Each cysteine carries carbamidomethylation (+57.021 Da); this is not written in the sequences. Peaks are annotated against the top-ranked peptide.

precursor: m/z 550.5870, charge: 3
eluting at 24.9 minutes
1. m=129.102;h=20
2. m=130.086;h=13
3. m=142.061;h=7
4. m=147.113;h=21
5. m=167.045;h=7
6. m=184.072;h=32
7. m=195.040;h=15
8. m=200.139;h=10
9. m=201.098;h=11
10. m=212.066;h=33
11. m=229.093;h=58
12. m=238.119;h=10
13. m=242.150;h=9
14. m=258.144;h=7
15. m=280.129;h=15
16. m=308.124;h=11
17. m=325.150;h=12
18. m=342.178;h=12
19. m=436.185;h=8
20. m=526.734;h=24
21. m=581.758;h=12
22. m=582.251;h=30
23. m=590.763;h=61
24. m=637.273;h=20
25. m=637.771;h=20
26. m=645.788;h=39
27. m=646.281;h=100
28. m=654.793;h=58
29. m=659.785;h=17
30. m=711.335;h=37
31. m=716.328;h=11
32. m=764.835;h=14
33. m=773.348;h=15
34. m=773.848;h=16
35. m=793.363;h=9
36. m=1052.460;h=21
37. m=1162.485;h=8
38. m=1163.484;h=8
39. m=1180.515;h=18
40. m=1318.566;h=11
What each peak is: 129.102 is y1-H2O | 130.086 is y1-NH3 | 147.113 is y1 | 201.098 is a2 | 212.066 is b2-NH3 | 229.093 is b2 | 242.150 is internal IQ | 258.144 is y2-H2O | 325.150 is b3-NH3 | 342.178 is b3 | 436.185 is y3 | 526.734 is y8(2+) | 581.758 is y9-H2O(2+) | 582.251 is y9-NH3(2+) | 590.763 is y9(2+) | 645.788 is y10-H2O(2+) | 646.281 is y10-NH3(2+) | 654.793 is y10(2+) | 711.335 is y11(2+) | 793.363 is y6 | 1052.460 is y8 | 1163.484 is y9-NH3 | 1180.515 is y9
Peptide matches:
1. NNIQQCVRSNCEK	very high, 99%
Modifications: only the fixed ones
Calculated mass: 1648.7410 Da
Precursor error: -1.1 ppm
Matched intensity: 72%
Cleavages seen: 7 of 12
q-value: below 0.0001
Source protein: ubiquitinyl hydrolase 1 (LOC113492721, A0A7E5VD15)
Position in protein: 92-104
Organism: Trichoplusia ni
Measured neutral mass: 1648.739 Da
Order taken from the database: C6-V7, R8-N10, C11-E12

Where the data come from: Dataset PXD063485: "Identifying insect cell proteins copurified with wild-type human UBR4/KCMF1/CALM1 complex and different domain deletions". The analysed material came from Trichoplusia ni. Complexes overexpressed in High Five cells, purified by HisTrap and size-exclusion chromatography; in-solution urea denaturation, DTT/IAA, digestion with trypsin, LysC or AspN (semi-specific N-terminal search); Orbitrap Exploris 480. The sample: strain: High Five cells; material: purified recombinant human UBR4/KCMF1/CALM1 complex with copurified insect proteins; extract: HisTrap affinity and size-exclusion purification. Proteolysis: trypsin. Fragmentation: HCD; instrument: Orbitrap Exploris 480.